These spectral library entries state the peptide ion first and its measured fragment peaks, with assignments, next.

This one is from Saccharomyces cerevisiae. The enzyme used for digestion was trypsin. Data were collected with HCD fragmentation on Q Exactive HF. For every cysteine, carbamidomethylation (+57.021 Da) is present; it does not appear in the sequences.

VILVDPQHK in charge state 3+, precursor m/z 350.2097
185.165: 100 <a2>
509.284: 81 <y4>
284.172: 35 <y2>
624.311: 27 <y5>
129.103: 27 <y1-H2O>
213.160: 26 <b2>
110.072: 25 <immonium H>
199.181: 21 <int. IL-CO>
723.381: 18 <y6>
266.161: 16 <y2-H2O>
136.076: 14
147.113: 12 <y1>
130.087: 12 <y1-NH3>
120.081: 12
363.177: 11 <int. PQH>
227.175: 10 <int. IL>
156.077: 9
255.146: 9 <y4²⁺>
491.273: 9 <y4-H2O>
226.119: 9 <int. PQ>
381.188: 7
328.188: 7 <int. LVD>
422.215: 6
395.205: 6 <y3-NH3>
175.119: 6
249.098: 6
394.222: 6 <y3-H2O>
246.140: 6
478.205: 5 <int. DPQH>
412.230: 5 <y3>
836.456: 5 <y7>
212.471: 4
606.299: 4 <y5-H2O>
187.108: 4 <int. VD-CO>
237.134: 4
248.114: 4
450.211: 4
143.118: 4
474.247: 3
182.840: 3
138.066: 3
130.065: 3
345.668: 3
215.103: 3 <int. VD>
221.235: 3
273.125: 3
492.267: 3
326.245: 3 <b3>
221.102: 3
207.113: 3
451.479: 3
115.087: 3
549.280: 3
130.910: 3
915.057: 3
614.497: 3
885.029: 3
329.186: 3
377.195: 3
153.637: 3
112.877: 2
159.091: 2
607.290: 2 <y5-NH3>
362.194: 2 <y6²⁺>
614.607: 2
221.127: 2
341.147: 2 <int. DPQ>
294.117: 2
201.125: 2
261.156: 2
310.175: 2
169.097: 2
173.128: 2
572.378: 2
884.832: 2
267.109: 2
170.060: 2
577.275: 2
496.214: 2
243.146: 2
266.129: 2
110.064: 2
166.062: 2
187.145: 2
312.658: 2 <y5²⁺>
411.249: 2
183.113: 1
323.135: 1
706.365: 1
288.203: 1
129.092: 1
335.185: 1
213.087: 1 <int. DP>
131.081: 1
995.044: 1
112.869: 1
140.144: 1
113.072: 1
159.077: 1
235.108: 1
ID confidence: 99%